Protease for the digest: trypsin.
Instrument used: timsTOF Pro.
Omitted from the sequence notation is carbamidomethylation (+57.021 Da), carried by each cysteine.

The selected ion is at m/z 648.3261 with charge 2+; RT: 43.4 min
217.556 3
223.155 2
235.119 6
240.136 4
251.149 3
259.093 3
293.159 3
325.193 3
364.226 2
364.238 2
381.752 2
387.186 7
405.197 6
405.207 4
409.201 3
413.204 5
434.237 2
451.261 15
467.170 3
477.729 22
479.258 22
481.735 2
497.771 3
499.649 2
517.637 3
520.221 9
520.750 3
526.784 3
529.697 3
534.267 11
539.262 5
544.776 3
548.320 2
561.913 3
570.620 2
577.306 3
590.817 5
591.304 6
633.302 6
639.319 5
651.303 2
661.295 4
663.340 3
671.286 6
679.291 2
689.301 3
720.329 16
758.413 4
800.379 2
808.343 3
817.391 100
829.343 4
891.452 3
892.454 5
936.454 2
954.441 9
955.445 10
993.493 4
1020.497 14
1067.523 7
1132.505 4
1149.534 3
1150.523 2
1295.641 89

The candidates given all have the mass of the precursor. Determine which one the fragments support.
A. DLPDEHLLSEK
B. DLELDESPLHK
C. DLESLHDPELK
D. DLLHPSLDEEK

Result: D, DLLHPSLDEEK. Matches (b and y ions) = 5 for A, 5 for B, 4 for C and 16 for D.

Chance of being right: 99%
Peaks accounted for: 817.39 [y7], 1295.64 [prec], 479.26 [b4], 477.73 [y8++], 720.33 [y6], 451.26 [a4], 1020.50 [b9], 534.27 [y9++], 955.45 [y8 isotope], 520.22 [y4], 954.44 [y8], 387.19 [y3-H2O], 1067.52 [y9], 633.30 [y5], 235.12 [int(HP)], 405.20 [y3], 671.29 [int(PSLDEE)], 590.82 [y10++], 639.32 [prec-H2O++], 758.41 [b7-H2O], 891.45 [b8], 663.34 [b6], 409.20 [y7++], 251.15 [int(LH)], 259.09 [int(EE)], 1149.53 [b10], 936.45 [y8-H2O], 223.16 [int(LH-CO)], 800.38 [y7-NH3]